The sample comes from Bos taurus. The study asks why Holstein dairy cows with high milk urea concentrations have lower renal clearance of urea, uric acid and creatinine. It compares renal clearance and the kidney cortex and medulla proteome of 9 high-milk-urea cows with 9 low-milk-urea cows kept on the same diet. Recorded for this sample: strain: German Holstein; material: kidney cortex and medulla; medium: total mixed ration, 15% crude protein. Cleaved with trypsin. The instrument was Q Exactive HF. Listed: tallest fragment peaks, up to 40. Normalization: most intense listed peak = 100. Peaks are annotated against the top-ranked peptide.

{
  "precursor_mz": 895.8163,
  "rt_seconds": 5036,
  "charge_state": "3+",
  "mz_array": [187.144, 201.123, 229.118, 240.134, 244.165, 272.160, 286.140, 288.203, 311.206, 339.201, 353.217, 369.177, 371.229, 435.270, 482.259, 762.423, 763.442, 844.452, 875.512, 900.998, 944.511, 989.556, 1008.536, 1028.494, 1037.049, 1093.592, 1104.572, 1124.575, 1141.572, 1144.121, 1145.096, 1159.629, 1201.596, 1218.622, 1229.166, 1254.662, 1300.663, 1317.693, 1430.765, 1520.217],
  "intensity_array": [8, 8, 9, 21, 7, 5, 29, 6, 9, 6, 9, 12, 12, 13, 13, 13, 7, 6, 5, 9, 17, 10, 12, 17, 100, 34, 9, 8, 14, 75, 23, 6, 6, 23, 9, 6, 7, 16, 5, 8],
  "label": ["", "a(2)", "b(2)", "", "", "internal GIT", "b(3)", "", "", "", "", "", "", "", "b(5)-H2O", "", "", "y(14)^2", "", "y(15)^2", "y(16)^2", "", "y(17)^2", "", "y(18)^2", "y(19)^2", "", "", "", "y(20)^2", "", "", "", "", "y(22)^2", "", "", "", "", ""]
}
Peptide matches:
1. IDGITIGQSLAIIEYLEETRPTPR | 90%
Chemical formula: C119H197N31O39 | Precursor mass error: -4.3 ppm | Bonds covered: 9 of 23 | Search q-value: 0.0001 | Protein match: Maleylacetoacetate isomerase (GSTZ1, A0AAA9TXU3) | Residues: 183-206 | Measured neutral mass: 2684.427 Da | Order not fixed by the main ion series: I1-D2, A11-R24